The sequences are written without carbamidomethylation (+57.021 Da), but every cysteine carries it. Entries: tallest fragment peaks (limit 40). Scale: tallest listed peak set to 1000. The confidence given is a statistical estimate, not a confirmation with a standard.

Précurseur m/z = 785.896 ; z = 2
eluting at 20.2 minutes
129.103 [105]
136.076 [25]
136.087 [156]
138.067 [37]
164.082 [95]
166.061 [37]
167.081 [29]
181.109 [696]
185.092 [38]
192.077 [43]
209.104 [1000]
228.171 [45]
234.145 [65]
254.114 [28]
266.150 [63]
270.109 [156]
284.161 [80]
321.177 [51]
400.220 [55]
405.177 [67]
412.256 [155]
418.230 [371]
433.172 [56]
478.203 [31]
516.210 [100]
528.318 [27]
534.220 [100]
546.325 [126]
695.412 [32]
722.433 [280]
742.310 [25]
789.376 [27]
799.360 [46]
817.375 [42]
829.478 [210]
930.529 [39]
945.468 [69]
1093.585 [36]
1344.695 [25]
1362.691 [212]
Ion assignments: 234.145: y2; 321.177: y3; 418.230: y4; 546.325: y5; 829.478: y8; 930.529: y9; 1093.585: y10; 1362.691: y13; 209.104: b2; 478.203: b5; 742.310: b7; 129.103: y1-H2O; 400.220: y4-H2O; 528.318: y5-H2O; 181.109: a2; 167.081: internal PS-H2O; 185.092: internal PS; 228.171: internal VK; 266.150: internal PSV-H2O; 270.109: internal PGD; 284.161: internal PSV; 412.256: internal PSVK; 433.172: internal PGDY; 534.220: internal PGDYT; 136.076: Imm-Y
Assignment: HAPGDYTPSVKPSSK 99%
Modifications: none; Elemental formula: C69H107N19O23; Monoisotopic mass: 1569.7787 Da; Explained intensity: 78%; Observed mass: 1569.777 Da; Order taken from the database: H1-A2, P3-D5, P8-V10, S14-K15

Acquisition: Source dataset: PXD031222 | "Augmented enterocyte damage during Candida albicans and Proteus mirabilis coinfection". The study's record names Candida albicans and Proteus mirabilis HI4320. Conditions of this sample: strain: HI4320; medium: KBM cell culture medium; treatment: none (unconditioned medium); time: 5 h. The proteins underwent trypsin digestion. Spectrometer: Q Exactive HF.